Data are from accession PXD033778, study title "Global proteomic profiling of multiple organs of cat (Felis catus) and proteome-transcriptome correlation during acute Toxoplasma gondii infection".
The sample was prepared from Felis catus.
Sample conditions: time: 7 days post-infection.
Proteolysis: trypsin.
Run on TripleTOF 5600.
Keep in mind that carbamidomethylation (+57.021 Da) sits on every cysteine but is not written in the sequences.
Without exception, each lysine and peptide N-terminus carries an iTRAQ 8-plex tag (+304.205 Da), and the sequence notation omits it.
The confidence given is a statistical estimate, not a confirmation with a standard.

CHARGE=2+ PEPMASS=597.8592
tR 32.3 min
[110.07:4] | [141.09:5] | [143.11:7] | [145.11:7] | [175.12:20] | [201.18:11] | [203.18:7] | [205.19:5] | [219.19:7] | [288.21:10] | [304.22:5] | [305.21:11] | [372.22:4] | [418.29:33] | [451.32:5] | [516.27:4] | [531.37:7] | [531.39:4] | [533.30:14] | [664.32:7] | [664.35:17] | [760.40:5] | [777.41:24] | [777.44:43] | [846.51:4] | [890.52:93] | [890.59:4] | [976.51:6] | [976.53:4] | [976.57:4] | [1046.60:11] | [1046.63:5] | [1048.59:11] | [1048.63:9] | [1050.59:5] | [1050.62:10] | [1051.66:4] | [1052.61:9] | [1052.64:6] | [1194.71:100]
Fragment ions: y1 +R = 175.12; y2 +L = 288.21; y5 +GST = 533.30; y6 +M = 664.35; y7 +L = 777.44; b1 +I = 418.29; b2 +L = 531.39; y3-NH3 = 372.22; y5-NH3 = 516.27; y7-NH3 = 760.40
Putative peptide: ILMGSTLR, 95%
Elemental formula: C45[13C]7H95N14[15N]O14S; Error: -5.9 ppm; Share of listed intensity explained: 28%; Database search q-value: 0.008; Neutral mass: 1193.704 Da; Residues the ladder does not order: G4-T6